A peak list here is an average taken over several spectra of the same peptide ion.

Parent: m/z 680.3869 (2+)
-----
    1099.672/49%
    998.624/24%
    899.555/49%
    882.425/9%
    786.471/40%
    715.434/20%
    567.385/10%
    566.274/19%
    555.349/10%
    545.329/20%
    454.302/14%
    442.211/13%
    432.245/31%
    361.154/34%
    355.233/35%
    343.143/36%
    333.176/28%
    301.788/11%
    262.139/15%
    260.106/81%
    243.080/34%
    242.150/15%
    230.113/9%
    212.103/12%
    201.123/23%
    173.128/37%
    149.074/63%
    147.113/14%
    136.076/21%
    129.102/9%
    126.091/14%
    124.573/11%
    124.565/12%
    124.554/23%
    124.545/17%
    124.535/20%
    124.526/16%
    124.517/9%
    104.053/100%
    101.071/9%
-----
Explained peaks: {"147.11": "y1 +K", "262.14": "y2 +D", "333.18": "y3 +A", "432.25": "y4 +V", "545.33": "y5 +I", "260.11": "b2 +MQ", "361.15": "b3 +T", "129.10": "y1-H2O", "243.08": "b2-NH3", "343.14": "b3-H2O", "442.21": "b4-H2O", "101.07": "imm Q", "104.05": "imm M"}
ID: MQTVLAK(+43.01)IVADK [firm, 99%]
Formula: C59H106N16O18S; Calculated monoisotopic mass: 1358.7592 Da; Share of listed intensity explained: 42%; Backbone bonds with an ion: 7 of 11; Species: Escherichia coli; Residues whose order the peaks leave open: M1-Q2, V4-K7

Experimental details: Biological source: Escherichia coli. Peptides were fragmented with HCD.